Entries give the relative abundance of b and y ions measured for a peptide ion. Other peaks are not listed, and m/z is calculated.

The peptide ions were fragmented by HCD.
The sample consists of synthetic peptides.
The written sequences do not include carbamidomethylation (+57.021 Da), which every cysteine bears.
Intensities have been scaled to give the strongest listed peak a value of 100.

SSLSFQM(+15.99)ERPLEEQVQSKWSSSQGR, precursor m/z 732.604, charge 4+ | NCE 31
175.07,27 [b2]
175.12,8 [y1]
232.14,2 [y2]
288.16,8 [b3]
360.20,2 [y3]
375.19,9 [b4]
447.23,2 [y4]
468.24,6 [y8++]
511.75,8 [y9++]
534.26,14 [y5]
575.78,8 [y10++]
621.30,34 [y6]
625.32,9 [y11++]
668.01,4 [y17+++]
689.35,12 [y12++]
711.02,8 [y18+++]
711.34,13 [b12++]
753.87,7 [y13++]
760.03,13 [y19+++]
802.72,26 [y20+++]
807.37,52 [y7]
818.39,7 [y14++]
851.74,42 [y21+++]
880.75,100 [y22+++]
918.45,23 [y23+++]
923.46,8 [y16++]
935.47,11 [y8]
947.46,7 [y24+++]
1001.51,4 [y17++]
1022.50,20 [y9]
1150.56,12 [y10]
1249.63,4 [y11]

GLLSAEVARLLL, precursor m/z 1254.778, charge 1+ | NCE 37
171.11,32 [b2]
284.20,38 [b3]
371.23,31 [b4]
442.27,21 [b5]
514.37,26 [y4]
571.31,61 [b6]
585.41,26 [y5]
670.38,31 [b7]
684.48,68 [y6]
741.41,26 [b8]
813.52,9 [y7]
884.56,17 [y8]
897.52,100 [b9]
971.59,15 [y9]
1010.60,18 [b10]
1123.68,26 [b11]

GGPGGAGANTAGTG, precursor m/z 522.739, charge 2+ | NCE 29
177.09,72 [y2]
212.10,18 [b3]
234.11,37 [y3]
269.12,37 [b4]
305.15,5 [y4]
326.15,38 [b5]
397.18,100 [b6]
406.19,24 [y5]
454.20,23 [b7]
520.24,6 [y6]
525.24,30 [b8]
639.28,13 [b9]
648.29,11 [y8]
740.33,36 [b10]
776.35,14 [y10]
811.37,24 [b11]
868.39,37 [b12]

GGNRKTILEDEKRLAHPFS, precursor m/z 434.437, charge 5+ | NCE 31
106.05,54 [y1]
115.05,6 [b2]
253.12,22 [y2]
257.15,6 [b5++]
307.67,37 [b6++]
350.17,30 [y3]
364.21,42 [b7++]
385.19,9 [b4]
420.76,21 [b8++]
478.28,6 [y8++]
481.25,13 [y12+++]
485.28,10 [b9++]
513.29,52 [b5]
542.79,57 [b10++]
542.80,57 [y9++]
561.32,11 [b15+++]
595.33,13 [y15+++]
600.31,8 [y10++]
607.00,100 [b16+++]
614.34,18 [b6]
664.83,5 [y11++]
721.38,8 [y12++]
727.42,13 [b7]
841.47,4 [b15++]

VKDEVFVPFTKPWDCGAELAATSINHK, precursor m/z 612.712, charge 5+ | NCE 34
147.11,17 [y1]
228.17,4 [b2]
284.17,19 [y2]
299.67,5 [y5++]
343.20,8 [b3]
350.19,9 [y6++]
359.69,6 [b6++]
385.71,13 [y7++]
398.21,25 [y3]
409.23,4 [b7++]
421.23,9 [y8++]
472.24,14 [b4]
477.77,6 [y9++]
511.30,15 [y4]
525.29,4 [b13+++]
542.29,3 [y10++]
571.31,30 [b5]
577.81,3 [y11++]
598.33,35 [y5]
606.32,3 [y12++]
633.31,3 [y17+++]
686.34,5 [y13++]
699.38,52 [y6]
718.38,100 [b6]
748.37,13 [y20+++]
770.42,61 [y7]
817.45,17 [b7]
841.45,62 [y8]
885.42,20 [y16++]
954.54,19 [y9]
999.99,6 [y18++]
1083.58,7 [y10]
1211.64,3 [y12]

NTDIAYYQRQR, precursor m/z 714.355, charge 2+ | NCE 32
175.12,13 [y1]
216.10,28 [b2]
303.18,6 [y2]
331.12,21 [b3]
375.70,1 [y5++]
444.21,7 [b4]
457.24,4 [y6++]
459.28,1 [y3]
492.75,6 [y7++]
515.25,6 [b5]
549.30,100 [y8++]
587.34,2 [y4]
606.81,8 [y9++]
657.33,4 [y10++]
678.31,2 [b6]
750.40,3 [y5]
841.37,1 [b7]
913.46,4 [y6]
984.50,5 [y7]
1097.59,1 [y8]
1125.53,2 [b9]
1212.61,2 [y9]
1253.59,3 [b10]

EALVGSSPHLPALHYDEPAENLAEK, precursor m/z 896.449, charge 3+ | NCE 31
147.11,15 [y1]
201.09,100 [b2]
276.16,16 [y2]
314.17,91 [b3]
347.19,21 [y3]
413.24,11 [b4]
436.23,3 [y8++]
460.28,8 [y4]
557.29,4 [b6]
574.32,13 [y5]
644.33,3 [b7]
703.36,5 [y6]
705.38,6 [b14++]
708.33,19 [y12++]
774.40,4 [y7]
844.43,6 [b16++]
848.91,31 [y15++]
871.45,47 [y8]
878.44,9 [b9]
905.45,13 [y16++]
908.95,14 [b17++]
1000.49,25 [y9]
1022.51,42 [y18++]
1057.51,5 [b20++]
1066.03,11 [y19++]
1109.54,13 [y20++]
1114.53,12 [b21++]
1115.52,32 [y10]
1138.05,67 [y21++]
1187.59,33 [y22++]
1272.69,10 [b13]
1278.58,28 [y11]
1415.64,12 [y12]
1696.82,28 [y15]

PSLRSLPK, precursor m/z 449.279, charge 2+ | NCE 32
147.11,19 [y1]
185.09,8 [b2]
227.64,1 [b4++]
244.17,66 [y2]
271.16,4 [b5++]
298.18,1 [b3]
327.70,23 [b6++]
357.24,2 [y6++]
376.23,11 [b7++]
400.75,4 [y7++]
444.28,2 [y4]
454.28,7 [b4]
541.31,21 [b5]
600.38,4 [y5]
654.39,100 [b6]
713.47,14 [y6]
751.45,1 [b7]
800.50,49 [y7]

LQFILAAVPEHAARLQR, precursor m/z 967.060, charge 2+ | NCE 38
175.12,41 [y1]
242.15,100 [b2]
389.22,72 [b3]
502.30,9 [b4]
539.30,10 [y9++]
716.41,9 [y13++]
757.46,9 [b7]
1077.59,25 [y9]
1318.73,10 [y12]

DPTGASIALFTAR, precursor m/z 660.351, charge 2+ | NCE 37
175.12,30 [y1]
213.09,38 [b2]
246.16,8 [y2]
314.13,26 [b3]
347.20,13 [y3]
371.16,15 [b4]
442.19,19 [b5]
494.27,29 [y4]
529.23,8 [b6]
554.31,1 [y11++]
602.84,1 [y12++]
607.36,33 [y5]
642.31,1 [b7]
678.39,90 [y6]
713.35,2 [b8]
791.48,40 [y7]
826.43,1 [b9]
878.51,99 [y8]
949.55,36 [y9]
1006.57,100 [y10]
1107.62,47 [y11]
1204.67,1 [y12]

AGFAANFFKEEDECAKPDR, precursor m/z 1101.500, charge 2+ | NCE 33
175.12,76 [y1]
276.13,65 [b3]
347.17,41 [b4]
387.20,100 [y3]
746.36,29 [y6]
875.40,68 [y7]
892.90,28 [y14++]
928.42,29 [y15++]
1119.47,67 [y9]
1248.52,98 [y10]
1376.61,80 [y11]
1523.68,79 [y12]

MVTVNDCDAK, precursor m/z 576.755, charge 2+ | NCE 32
147.11,4 [y1]
218.15,10 [y2]
231.12,33 [b2]
332.16,12 [b3]
333.18,5 [y3]
361.64,1 [y6++]
411.18,1 [y7++]
461.70,1 [y8++]
493.21,16 [y4]
511.23,1 [y9++]
608.23,12 [y5]
722.28,54 [y6]
821.35,26 [y7]
922.39,100 [y8]
1021.46,11 [y9]

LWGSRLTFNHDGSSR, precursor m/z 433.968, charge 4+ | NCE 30
175.12,18 [y1]
300.17,5 [b2]
329.65,45 [y6++]
349.18,5 [y3]
386.67,11 [y7++]
406.20,93 [y4]
478.57,91 [y13+++]
481.27,3 [b8++]
521.23,100 [y5]
540.59,69 [y14+++]
567.27,3 [y10++]
658.29,25 [y6]
717.35,22 [y13++]
772.33,4 [y7]